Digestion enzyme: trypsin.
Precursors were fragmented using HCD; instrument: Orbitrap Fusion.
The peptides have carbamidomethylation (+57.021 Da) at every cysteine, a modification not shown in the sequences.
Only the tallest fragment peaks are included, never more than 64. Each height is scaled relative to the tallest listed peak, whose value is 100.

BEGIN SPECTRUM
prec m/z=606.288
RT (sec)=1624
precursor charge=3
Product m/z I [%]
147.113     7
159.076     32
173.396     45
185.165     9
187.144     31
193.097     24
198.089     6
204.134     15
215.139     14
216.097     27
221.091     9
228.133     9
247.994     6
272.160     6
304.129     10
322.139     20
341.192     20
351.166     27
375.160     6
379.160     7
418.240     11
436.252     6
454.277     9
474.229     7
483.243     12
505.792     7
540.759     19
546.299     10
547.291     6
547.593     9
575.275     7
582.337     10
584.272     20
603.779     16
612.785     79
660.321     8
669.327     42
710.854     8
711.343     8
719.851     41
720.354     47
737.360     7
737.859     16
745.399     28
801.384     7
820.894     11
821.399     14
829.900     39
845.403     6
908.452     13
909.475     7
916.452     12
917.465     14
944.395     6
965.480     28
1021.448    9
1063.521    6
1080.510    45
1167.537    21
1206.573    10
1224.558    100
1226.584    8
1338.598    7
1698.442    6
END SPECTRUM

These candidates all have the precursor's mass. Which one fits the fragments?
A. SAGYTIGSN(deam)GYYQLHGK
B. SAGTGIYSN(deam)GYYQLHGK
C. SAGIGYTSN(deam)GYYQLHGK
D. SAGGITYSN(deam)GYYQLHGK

A. Per candidate, the matched b and y ions number 22 for A, 18 for B, 18 for C and 18 for D.

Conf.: very high, 99%
Peak annotations:
  147.113 y1
  159.076 b2
  187.144 internal TI-CO
  193.097 internal GY-CO
  198.089 b3-H2O
  204.134 y2
  215.139 internal TI
  216.097 b3
  221.091 internal GY
  272.160 internal TIG
  304.129 internal GYT-H2O
  322.139 internal GYT
  341.192 y3
  351.166 a4
  379.160 b4
  454.277 y4
  483.243 y8^2+
  540.759 y9^2+
  575.275 b6-H2O
  582.337 y5
  584.272 y10^2+
  603.779 y11-H2O^2+
  612.785 y11^2+
  660.321 y12-H2O^2+
  669.327 y12^2+
  710.854 y13-H2O^2+
  711.343 y13-NH3^2+
  719.851 y13^2+
  720.354 y13^2+ iso1
  745.399 y6
  801.384 y14^2+
  820.894 y15-H2O^2+
  821.399 y15-H2O^2+ iso1
  829.900 y15^2+
  908.452 y7
  965.480 y8
  1080.510 y9
  1167.537 y10
  1224.558 y11